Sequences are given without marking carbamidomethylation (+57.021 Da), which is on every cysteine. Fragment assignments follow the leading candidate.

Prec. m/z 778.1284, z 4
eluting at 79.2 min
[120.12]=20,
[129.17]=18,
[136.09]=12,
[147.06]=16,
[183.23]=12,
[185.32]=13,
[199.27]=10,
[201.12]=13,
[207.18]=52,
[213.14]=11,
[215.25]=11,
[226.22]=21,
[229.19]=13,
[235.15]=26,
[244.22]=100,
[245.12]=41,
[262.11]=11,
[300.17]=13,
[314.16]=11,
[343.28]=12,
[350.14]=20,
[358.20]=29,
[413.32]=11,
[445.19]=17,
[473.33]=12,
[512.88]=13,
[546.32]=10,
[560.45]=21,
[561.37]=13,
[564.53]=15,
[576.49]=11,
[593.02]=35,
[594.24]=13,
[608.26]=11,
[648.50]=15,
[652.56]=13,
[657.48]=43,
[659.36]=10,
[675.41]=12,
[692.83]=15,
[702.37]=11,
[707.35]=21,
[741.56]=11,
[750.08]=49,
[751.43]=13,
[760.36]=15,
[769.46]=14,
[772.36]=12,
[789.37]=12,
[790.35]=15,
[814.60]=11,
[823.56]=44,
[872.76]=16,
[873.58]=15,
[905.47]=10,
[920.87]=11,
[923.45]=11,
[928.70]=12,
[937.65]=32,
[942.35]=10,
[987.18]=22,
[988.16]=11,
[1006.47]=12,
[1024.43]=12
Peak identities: y1 at 147.06, y2 at 244.22, y3 at 343.28, y7 at 789.37, y10 2+ at 564.53, y11 2+ at 593.02, y12 2+ at 657.48, y14 2+ at 750.08, y15 2+ at 823.56, y17 2+ at 937.65, y18 2+ at 987.18, b2 at 235.15, b3 at 350.14, b6 at 707.35, b8 at 923.45, b9 at 1024.43, y1-H2O at 129.17, y2-H2O at 226.22, b9-H2O at 1006.47, a2 at 207.18, imm F at 120.12
Matches: {"SFDPM(+15.99)ISETLVEVM(+15.99)NAEGPQLHTHAVPK": "99%"}
Theoretical neutral mass: 3108.4896 Da | Precursor mass error: -1.6 ppm | Measured neutral mass: 3108.484 Da

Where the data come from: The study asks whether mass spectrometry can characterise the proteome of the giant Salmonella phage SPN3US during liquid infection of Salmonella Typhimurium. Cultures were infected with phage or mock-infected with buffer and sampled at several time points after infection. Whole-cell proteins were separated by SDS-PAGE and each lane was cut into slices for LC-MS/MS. Sample details: organism: Salmonella enterica serovar Typhimurium; material: cells; medium: M9CA medium with glucose. Digestion of the proteins employed trypsin. Analysis was carried out on Orbitrap Fusion Lumos. Fragment m/z values are accurate only to about 0.5.